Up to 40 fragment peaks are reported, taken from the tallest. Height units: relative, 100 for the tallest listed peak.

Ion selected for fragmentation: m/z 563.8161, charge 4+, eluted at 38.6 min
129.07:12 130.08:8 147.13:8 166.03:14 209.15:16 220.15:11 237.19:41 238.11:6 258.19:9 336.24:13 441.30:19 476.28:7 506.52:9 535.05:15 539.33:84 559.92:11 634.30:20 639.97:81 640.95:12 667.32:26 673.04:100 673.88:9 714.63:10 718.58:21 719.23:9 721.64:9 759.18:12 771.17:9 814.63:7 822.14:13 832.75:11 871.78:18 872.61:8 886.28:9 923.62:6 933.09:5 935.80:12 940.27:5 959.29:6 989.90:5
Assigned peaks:
147.13	y1+
476.28	y4+
959.29	y16++
639.97	y16+++
673.04	y17+++
237.19	b2+
336.24	b3+
759.18	b13++
506.52	b13+++
832.75	b14++
989.90	b17++
129.07	y1-H2O+
258.19	y2-NH3+
923.62	b16-H2O++
209.15	a2+
718.58	y18+++ or y6-H2O+
Top candidate: VHVPARPYRVLNNFISNQK (very strong)
PTMs: none
Elemental formula: C102H162N32O26
Monoisotopic mass: 2251.2338 Da
Mass error: +0.7 ppm
Share of listed intensity explained: 50%
Protein match: Proliferation marker protein Ki-67 (MKI67, P46013)
Residues: 727-745
Taxon: Homo sapiens
Measured neutral mass: 2251.235 Da
Order taken from the database: V1-H2, P4-N13, S16-N17

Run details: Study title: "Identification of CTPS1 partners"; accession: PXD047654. The material is from Homo sapiens. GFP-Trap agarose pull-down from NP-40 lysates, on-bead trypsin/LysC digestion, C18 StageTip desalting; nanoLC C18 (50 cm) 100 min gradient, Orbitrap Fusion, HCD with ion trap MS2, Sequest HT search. Experimental condition: strain: HEK293T; material: cells; extract: GFP-Trap immunoprecipitate, on-bead tryptic digest. Proteolysis was carried out with trypsin. Instrument: Orbitrap Fusion, HCD. Fragment m/z values are accurate only to about 0.5.